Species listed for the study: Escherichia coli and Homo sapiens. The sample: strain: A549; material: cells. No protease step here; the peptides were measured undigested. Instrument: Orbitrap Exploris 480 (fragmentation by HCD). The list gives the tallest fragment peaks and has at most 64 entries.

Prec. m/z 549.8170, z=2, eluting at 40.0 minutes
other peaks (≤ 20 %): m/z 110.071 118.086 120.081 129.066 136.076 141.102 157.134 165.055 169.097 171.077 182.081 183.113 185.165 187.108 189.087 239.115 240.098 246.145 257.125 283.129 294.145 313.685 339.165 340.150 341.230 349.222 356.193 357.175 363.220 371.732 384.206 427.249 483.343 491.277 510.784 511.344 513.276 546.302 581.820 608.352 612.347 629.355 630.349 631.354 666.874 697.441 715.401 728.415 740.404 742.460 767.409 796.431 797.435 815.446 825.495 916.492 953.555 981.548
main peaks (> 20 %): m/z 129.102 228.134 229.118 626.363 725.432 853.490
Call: LARGIDVQQV
Match probability: 99%
Modifications: none
Chemical formula: C47H83N15O15
Intensity explained: 60%
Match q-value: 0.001
Precursor neutral mass: 1097.619 Da
Order not shown by the fragments: L1-R3, G4-D6
Peak identities:
* 118.086 = y1
* 157.134 = a2
* 228.134 = y2-H2O
* 229.118 = y2-NH3
* 246.145 = y2
* 257.125 = int QQ
* 313.685 = b6++
* 341.230 = b3
* 356.193 = y3-H2O
* 357.175 = y3-NH3
* 363.220 = b7++
* 427.249 = b8++
* 491.277 = b9++
* 608.352 = b6-H2O
* 626.363 = b6
* 697.441 = a7
* 725.432 = b7
* 825.495 = a8
* 853.490 = b8
* 953.555 = a9
* 981.548 = b9